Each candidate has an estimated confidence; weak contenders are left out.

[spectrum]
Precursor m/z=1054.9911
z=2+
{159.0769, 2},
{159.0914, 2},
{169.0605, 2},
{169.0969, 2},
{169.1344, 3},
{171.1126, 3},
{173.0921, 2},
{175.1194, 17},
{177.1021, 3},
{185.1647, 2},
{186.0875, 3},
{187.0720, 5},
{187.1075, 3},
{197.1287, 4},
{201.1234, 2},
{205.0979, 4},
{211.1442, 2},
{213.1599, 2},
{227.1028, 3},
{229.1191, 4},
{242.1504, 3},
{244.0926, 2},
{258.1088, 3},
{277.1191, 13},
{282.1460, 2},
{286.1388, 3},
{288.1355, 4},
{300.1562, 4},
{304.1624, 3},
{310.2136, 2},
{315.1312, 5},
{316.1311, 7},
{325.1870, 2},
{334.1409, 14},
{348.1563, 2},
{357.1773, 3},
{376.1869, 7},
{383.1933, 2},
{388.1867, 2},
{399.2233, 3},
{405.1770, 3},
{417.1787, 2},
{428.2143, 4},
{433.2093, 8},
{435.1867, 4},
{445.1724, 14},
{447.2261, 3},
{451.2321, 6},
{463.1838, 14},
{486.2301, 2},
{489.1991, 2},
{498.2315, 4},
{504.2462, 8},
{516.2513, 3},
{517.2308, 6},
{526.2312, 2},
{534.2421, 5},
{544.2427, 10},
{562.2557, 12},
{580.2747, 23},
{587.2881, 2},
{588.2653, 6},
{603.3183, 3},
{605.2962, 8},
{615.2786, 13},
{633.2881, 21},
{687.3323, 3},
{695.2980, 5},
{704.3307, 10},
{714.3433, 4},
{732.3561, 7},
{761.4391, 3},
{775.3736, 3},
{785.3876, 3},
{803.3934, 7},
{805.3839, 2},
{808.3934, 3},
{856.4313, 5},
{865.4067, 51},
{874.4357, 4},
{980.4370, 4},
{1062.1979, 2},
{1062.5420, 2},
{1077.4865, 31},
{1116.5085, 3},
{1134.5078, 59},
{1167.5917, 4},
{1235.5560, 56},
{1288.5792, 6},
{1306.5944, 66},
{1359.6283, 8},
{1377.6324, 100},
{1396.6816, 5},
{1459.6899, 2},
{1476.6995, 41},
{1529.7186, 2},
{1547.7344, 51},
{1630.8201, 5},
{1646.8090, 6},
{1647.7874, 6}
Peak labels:
y1 175.1194
y2 304.1624
y3 451.2321
y4 580.2747
y5 695.2980
y6 808.3934
y7 865.4067
y8 980.4370
y9 1077.4865
y10 1134.5078
y11 1235.5560
y12 1306.5944
y13 1377.6324
y14 1476.6995
y15 1547.7344
y16 1646.8090
b2 187.0720
b3 334.1409
b4 463.1838
b5 562.2557
b6 633.2881
b7 732.3561
b8 803.3934
b9 874.4357
b16 1529.7186
y10-18 1116.5085
y12-18 1288.5792
y13-18 1359.6283
b2-18 169.0605
b3-18 316.1311
b4-18 445.1724
b5-18 544.2427
b6-18 615.2786
b7-18 714.3433
b8-18 785.3876
b15-18 1396.6816
a2 159.0769
a4 435.1867
a6 605.2962
VA internal 171.1126
AT internal 173.0921
GF-28 internal 177.1021
EV-28 internal 201.1234
GF internal 205.0979
EV internal 229.1191
AVA internal 242.1504
FE internal 277.1191
EVA-18 internal 282.1460
DGL internal 286.1388
EVA internal 300.1562
FEV internal 376.1869
PDGL internal 383.1933
EVAV internal 399.2233
GFEV internal 433.2093
FEVA internal 447.2261
What it could be:
  EGFEVAVAATGPDGLDEFER	near certain
Share of listed intensity explained: 83%; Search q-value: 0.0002; Taxon: Streptomyces rimosus; Observed mass: 2107.968 Da; Stretches of unproven order: E1-G2

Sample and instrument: The sample originates from Streptomyces rimosus subsp. rimosus. Sample conditions: material: cells. For digestion, trypsin was used. MS/MS acquired on Q Exactive HF. The peak lists were processed by MaxQuant, which moves fragments of known charge to their 1+ m/z.